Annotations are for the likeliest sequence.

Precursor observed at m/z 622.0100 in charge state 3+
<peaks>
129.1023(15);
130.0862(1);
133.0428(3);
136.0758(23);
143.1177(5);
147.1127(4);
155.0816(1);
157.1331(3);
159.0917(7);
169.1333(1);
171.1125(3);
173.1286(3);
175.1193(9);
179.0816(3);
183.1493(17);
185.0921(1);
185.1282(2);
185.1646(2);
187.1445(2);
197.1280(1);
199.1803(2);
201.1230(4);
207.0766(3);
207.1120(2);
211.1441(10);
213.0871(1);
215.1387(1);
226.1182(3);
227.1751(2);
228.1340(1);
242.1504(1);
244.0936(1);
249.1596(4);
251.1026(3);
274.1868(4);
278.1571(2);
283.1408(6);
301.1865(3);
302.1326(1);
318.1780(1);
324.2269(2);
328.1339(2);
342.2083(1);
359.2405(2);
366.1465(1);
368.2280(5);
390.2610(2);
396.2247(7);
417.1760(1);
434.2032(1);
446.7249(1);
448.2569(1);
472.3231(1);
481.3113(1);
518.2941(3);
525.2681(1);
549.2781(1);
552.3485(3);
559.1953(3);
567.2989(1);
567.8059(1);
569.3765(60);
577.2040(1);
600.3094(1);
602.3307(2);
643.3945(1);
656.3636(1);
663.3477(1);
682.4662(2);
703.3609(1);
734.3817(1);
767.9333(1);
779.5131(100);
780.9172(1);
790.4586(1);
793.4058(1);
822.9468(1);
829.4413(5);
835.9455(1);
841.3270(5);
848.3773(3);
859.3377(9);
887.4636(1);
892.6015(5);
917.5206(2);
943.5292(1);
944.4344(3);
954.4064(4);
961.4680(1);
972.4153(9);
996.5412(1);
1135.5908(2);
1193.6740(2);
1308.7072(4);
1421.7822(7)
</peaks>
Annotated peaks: 175.1193 y1 +R, 359.2405 y3 +LA, 472.3231 y4 +L, 569.3765 y5 +P, 682.4662 y6 +L, 779.5131 y7 +P, 390.2610 y7²⁺, 892.6015 y8 +L, 417.1760 b3 +ETW, 577.2040 b4 +C[Carbamidomethyl], 859.3377 b8, 972.4153 b9 +L, 342.2083 y3-NH3, 552.3485 y5-NH3, 213.0871 b2-H2O, 559.1953 b4-H2O, 841.3270 b8-H2O, 954.4064 b9-H2O, 944.4344 a9, 143.1177 int GL-CO, 155.0816 int PG, 157.1331 int LA-CO, 171.1125 int GL, 183.1493 int LP-CO, 185.1282 int LA, 199.1803 int LL-CO, 211.1441 int LP, 226.1182 int PGA, 227.1751 int LL, 242.1504 int AGL, 283.1408 int PGAG, 324.2269 int LLP, 396.2247 int PGAGL, 133.0428 imm. C(cam), 159.0917 imm. W
Leading candidate: ETWC[Carbamidomethyl]PGAGLLPLPLLAR (very high, 99%)
Mods: carbamidomethylation on C4 | Elemental formula: C86H138N22O22S | Intensity explained: 66% | Backbone bonds with an ion: 10 of 16 | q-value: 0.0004 | Taxon: Nematostella vectensis | Stretches of unproven order: E1-W3, P5-G8, L15-A16

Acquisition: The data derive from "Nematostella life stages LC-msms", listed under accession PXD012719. Sample organism: Nematostella vectensis. The proteins were cleaved with trypsin. What were the spectra measured on? Q Exactive. These are deconvoluted peaks, so an ion of higher charge, the precursor included, can appear at its 1+ m/z.